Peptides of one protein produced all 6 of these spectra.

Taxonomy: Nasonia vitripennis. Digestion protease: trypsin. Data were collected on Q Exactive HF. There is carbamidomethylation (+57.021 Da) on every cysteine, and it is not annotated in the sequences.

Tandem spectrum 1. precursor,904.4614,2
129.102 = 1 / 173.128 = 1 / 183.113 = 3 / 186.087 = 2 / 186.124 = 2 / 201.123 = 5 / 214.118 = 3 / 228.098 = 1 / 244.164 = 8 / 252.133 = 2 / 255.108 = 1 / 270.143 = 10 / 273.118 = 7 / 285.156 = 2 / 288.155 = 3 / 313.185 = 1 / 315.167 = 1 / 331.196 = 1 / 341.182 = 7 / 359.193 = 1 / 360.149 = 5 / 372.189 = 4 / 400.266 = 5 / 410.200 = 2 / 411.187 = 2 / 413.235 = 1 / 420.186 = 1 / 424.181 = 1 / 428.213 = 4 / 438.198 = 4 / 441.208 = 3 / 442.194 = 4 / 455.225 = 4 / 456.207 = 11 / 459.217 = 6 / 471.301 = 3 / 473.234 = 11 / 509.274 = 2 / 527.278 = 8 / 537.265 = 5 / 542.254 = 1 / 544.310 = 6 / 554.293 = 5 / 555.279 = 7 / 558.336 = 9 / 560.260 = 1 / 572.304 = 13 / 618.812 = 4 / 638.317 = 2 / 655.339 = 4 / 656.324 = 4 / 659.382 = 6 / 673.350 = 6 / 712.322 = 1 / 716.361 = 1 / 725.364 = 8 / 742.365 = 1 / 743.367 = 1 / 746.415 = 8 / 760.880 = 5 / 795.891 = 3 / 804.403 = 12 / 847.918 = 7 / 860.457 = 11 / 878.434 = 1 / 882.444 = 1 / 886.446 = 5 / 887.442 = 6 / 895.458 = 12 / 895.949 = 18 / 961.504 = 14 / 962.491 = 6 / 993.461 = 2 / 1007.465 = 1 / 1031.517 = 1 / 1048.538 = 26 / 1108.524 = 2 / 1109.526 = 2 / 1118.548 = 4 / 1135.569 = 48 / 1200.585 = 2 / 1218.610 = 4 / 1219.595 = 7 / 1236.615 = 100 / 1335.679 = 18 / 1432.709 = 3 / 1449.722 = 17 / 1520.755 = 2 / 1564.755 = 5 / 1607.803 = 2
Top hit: LSSANVTSSTNSTSARPK
Certainty: secure
Annotation:
* 1236.615 = y12
* 1135.569 = y11
* 1048.538 = y10
* 1335.679 = y13
* 895.949 = precursor-NH3²⁺
* 1449.722 = y14
* 961.504 = y9
* 572.304 = b6
* 804.403 = y16²⁺
* 895.458 = precursor-H2O²⁺
* 456.207 = b5-NH3
* 473.234 = b5
* 860.457 = y8
* 270.143 = b3-H2O
* 558.336 = y5
* 725.364 = y14²⁺
* 746.415 = y7
* 244.164 = y2
* 1219.595 = y12-NH3
* 555.279 = b6-NH3
* 847.918 = y17²⁺
* 273.118 = int(SAN)
* 341.182 = b4-H2O
* 544.310 = a6
* 673.350 = b7
* 659.382 = y6
* 760.880 = y15²⁺
* 400.266 = y3
* 1564.755 = b16
* 201.123 = b2
* 360.149 = int(SSAN)
* 554.293 = b6-H2O
* 372.189 = int(SANV)
* 618.812 = y12²⁺
* 656.324 = b7-NH3
* 1218.610 = y12-H2O
* 455.225 = b5-H2O
* 1118.548 = y11-NH3
* 655.339 = b7-H2O
* 795.891 = y16-NH3²⁺
* 183.113 = b2-H2O
* 214.118 = int(NV)
* 471.301 = y4
* 1432.709 = y14-NH3
* 288.155 = b3
* 1607.803 = y16
* 186.087 = int(AN)
* 1520.755 = y15
* 186.124 = int(NV-CO)
* 285.156 = int(ANV)
* 173.128 = a2
* 315.167 = int(NVT)
* 129.102 = y1-H2O
* 255.108 = int(SAN-H2O)
* 1031.517 = y10-NH3
* 742.365 = b8-H2O
* 716.361 = y14-H2O²⁺
* 359.193 = b4
* 331.196 = a4

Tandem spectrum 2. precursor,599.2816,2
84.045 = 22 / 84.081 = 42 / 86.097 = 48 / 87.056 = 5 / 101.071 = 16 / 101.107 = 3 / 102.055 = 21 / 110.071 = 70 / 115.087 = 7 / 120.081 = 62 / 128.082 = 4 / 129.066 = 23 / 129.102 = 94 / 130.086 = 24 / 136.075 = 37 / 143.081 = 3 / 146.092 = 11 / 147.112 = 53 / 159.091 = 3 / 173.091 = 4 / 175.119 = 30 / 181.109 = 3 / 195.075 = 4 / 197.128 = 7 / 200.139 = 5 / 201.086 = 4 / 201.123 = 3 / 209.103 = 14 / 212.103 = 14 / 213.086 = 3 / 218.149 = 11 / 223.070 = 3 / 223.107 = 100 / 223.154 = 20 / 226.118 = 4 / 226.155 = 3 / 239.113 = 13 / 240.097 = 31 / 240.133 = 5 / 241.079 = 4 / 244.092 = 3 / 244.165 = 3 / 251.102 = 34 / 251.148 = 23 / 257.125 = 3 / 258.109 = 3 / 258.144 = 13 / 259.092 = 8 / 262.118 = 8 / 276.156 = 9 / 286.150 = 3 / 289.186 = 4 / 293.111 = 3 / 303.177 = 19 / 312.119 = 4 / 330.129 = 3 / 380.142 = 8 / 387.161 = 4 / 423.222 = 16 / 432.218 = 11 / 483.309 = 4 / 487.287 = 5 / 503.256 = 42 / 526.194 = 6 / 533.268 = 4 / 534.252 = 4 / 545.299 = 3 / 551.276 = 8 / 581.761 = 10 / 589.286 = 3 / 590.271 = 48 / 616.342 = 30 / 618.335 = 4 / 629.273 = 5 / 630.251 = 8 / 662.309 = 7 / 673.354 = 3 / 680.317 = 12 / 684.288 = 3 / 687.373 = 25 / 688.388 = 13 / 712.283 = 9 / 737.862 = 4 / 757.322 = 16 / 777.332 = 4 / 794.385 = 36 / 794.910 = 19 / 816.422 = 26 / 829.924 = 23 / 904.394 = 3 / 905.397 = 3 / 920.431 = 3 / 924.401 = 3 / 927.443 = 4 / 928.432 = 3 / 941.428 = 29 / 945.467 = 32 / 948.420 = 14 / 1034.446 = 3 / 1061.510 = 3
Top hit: QQFNEQFEK
Certainty: secure
Annotation:
* 129.102 = y1-H2O
* 120.081 = Imm-F
* 147.112 = y1
* 590.271 = precursor-H2O²⁺
* 84.081 = Imm-K-NH3
* 240.097 = b2-NH3
* 941.428 = y7
* 130.086 = y1-NH3
* 84.045 = Imm-E-H2O
* 102.055 = Imm-E
* 423.222 = y3
* 101.071 = a1
* 757.322 = b6-H2O
* 239.113 = b2-H2O
* 258.144 = y2-H2O
* 680.317 = y5
* 276.156 = y2
* 551.276 = y4
* 630.251 = b5-NH3
* 662.309 = y5-H2O
* 87.056 = Imm-N
* 629.273 = b5-H2O
* 534.252 = y4-NH3
* 387.161 = b3-NH3
* 777.332 = y6-NH3
* 533.268 = y4-H2O
* 924.401 = y7-NH3
* 905.397 = b7-NH3
* 101.107 = Imm-K
* 904.394 = b7-H2O
* 257.125 = b2

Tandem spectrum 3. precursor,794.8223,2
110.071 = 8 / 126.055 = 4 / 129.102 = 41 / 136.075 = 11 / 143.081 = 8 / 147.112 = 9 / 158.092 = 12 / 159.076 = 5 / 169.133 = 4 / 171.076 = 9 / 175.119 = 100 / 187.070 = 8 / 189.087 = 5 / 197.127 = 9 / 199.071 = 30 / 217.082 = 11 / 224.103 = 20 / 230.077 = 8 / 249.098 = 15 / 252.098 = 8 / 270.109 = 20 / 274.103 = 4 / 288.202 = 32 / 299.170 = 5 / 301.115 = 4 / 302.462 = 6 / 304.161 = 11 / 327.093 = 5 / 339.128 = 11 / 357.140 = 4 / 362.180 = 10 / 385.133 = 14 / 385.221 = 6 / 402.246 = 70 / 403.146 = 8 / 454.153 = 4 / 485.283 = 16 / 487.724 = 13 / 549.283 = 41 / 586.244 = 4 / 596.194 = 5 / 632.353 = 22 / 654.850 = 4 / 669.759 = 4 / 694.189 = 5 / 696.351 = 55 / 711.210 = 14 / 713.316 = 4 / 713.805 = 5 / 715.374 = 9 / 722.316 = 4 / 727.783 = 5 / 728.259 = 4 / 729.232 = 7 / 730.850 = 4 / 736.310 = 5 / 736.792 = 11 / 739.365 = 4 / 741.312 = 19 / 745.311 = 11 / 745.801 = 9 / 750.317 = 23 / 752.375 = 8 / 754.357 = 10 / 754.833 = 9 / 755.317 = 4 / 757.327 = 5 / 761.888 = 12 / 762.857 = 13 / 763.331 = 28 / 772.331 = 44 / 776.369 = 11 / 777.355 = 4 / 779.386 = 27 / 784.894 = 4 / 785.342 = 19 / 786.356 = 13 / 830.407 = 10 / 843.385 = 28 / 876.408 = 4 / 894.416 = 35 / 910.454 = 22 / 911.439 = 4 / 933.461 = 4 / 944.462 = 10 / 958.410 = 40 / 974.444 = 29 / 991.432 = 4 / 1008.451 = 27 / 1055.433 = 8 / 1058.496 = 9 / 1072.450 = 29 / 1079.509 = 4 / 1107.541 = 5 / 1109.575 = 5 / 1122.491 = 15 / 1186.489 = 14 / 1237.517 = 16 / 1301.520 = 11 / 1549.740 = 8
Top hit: ESADNNDM[+15.9949]FM[+15.9949]NLR
Certainty: secure
Annotation:
* 175.119 = y1
* 402.246 = y3
* 696.351 = y5
* 549.283 = y4
* 958.410 = y7
* 894.416 = y7-CH4SO
* 288.202 = y2
* 199.071 = b2-H2O
* 1072.450 = y8
* 843.385 = y6
* 779.386 = y6-CH4SO
* 1008.451 = y8-CH4SO
* 632.353 = y5-CH4SO
* 270.109 = b3-H2O
* 1237.517 = y10-CH4SO
* 485.283 = y4-CH4SO
* 1122.491 = y9-CH4SO
* 385.133 = b4-H2O
* 1186.489 = y9
* 158.092 = y1-NH3
* 1301.520 = y10
* 217.082 = b2
* 1055.433 = y8-NH3
* 403.146 = b4
* 729.232 = b7-NH3
* 385.221 = y3-NH3
* 189.087 = a2
* 301.115 = int(ADN)
* 274.103 = int(SAD)

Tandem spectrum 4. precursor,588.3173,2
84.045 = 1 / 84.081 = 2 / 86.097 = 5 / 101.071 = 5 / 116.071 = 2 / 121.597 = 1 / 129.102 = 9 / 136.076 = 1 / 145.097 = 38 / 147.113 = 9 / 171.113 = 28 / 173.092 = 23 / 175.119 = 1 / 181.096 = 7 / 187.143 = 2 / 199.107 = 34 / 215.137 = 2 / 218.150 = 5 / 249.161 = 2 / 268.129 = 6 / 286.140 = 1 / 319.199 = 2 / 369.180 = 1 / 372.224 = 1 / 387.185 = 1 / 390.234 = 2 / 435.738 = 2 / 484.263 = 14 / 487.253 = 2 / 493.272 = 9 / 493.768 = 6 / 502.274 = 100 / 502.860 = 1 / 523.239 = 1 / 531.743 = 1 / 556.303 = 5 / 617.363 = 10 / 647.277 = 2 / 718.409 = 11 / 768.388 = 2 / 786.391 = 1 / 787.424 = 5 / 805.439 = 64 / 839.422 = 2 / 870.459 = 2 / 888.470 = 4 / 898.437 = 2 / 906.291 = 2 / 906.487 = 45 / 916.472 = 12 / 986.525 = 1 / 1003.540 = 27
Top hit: TAPTSTLNATAK
Certainty: secure
Annotation:
* 502.274 = y10²⁺
* 805.439 = y8
* 906.487 = y9
* 145.097 = a2
* 199.107 = int(PT)
* 171.113 = int(PT-CO)
* 1003.540 = y10
* 173.092 = b2
* 718.409 = y7
* 617.363 = y6
* 129.102 = y1-H2O
* 147.113 = y1
* 493.272 = y10-H2O²⁺
* 181.096 = int(PT-H2O)
* 268.129 = int(PTS-H2O)
* 218.150 = y2
* 86.097 = Imm-L/I
* 787.424 = y8-H2O
* 888.470 = y9-H2O
* 84.081 = Imm-K-NH3
* 768.388 = b8-H2O
* 390.234 = y4
* 319.199 = y3
* 187.143 = int(TL-CO)
* 215.137 = int(TL)
* 487.253 = y5-NH3
* 839.422 = b9-H2O
* 372.224 = y4-H2O
* 786.391 = b8
* 387.185 = int(PTST)
* 286.140 = int(PTS)

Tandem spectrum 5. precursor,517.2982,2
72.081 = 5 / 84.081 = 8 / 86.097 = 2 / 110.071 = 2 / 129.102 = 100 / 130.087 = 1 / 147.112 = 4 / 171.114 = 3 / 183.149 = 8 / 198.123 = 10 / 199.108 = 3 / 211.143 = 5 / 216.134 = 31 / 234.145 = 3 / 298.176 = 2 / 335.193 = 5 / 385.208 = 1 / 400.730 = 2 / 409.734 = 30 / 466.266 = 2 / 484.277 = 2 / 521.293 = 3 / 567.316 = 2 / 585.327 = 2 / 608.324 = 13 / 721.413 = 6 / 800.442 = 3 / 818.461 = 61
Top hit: SKPLSSVTSK
Certainty: secure
Annotation:
* 129.102 = y1-H2O
* 818.461 = y8
* 216.134 = b2
* 409.734 = y8²⁺
* 608.324 = y6
* 198.123 = b2-H2O
* 183.149 = int(PL-CO)
* 84.081 = Imm-K-NH3
* 721.413 = y7
* 211.143 = int(PL)
* 72.081 = Imm-V
* 335.193 = y3
* 147.112 = y1
* 199.108 = b2-NH3
* 234.145 = y2
* 521.293 = y5
* 86.097 = Imm-L/I
* 585.327 = int(PLSSVT)
* 484.277 = int(PLSSV)
* 400.730 = b8²⁺
* 298.176 = int(PLS)
* 130.087 = y1-NH3
* 385.208 = int(PLSS)

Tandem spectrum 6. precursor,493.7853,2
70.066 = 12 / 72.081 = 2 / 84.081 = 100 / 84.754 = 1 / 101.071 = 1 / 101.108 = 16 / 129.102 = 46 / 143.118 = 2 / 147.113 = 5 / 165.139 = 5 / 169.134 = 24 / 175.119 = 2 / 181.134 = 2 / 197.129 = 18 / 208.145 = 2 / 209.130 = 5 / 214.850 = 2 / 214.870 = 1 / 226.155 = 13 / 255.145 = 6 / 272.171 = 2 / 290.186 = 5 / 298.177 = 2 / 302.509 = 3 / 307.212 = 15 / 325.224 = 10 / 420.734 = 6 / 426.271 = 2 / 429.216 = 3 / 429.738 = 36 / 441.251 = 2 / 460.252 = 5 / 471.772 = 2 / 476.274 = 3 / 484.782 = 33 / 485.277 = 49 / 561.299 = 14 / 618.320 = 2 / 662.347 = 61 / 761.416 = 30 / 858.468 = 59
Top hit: KPVTTSTPR
Certainty: secure
Annotation:
* 84.081 = Imm-K-NH3
* 662.347 = y6
* 858.468 = y8
* 485.277 = precursor-NH3²⁺
* 429.738 = y8²⁺
* 484.782 = precursor-H2O²⁺
* 761.416 = y7
* 169.134 = int(PV-CO)
* 197.129 = int(PV)
* 101.108 = a1
* 307.212 = b3-H2O
* 561.299 = y5
* 226.155 = b2
* 70.066 = Imm-P
* 325.224 = b3
* 420.734 = y8-H2O²⁺
* 255.145 = y2-NH3
* 460.252 = y4
* 209.130 = b2-NH3
* 208.145 = b2-H2O
* 272.171 = y2
* 72.081 = Imm-V
* 175.119 = y1
* 426.271 = b4
* 298.177 = int(PVT)

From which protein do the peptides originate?
PPM-type phosphatase domain-containing protein (A0A7M7G8C3).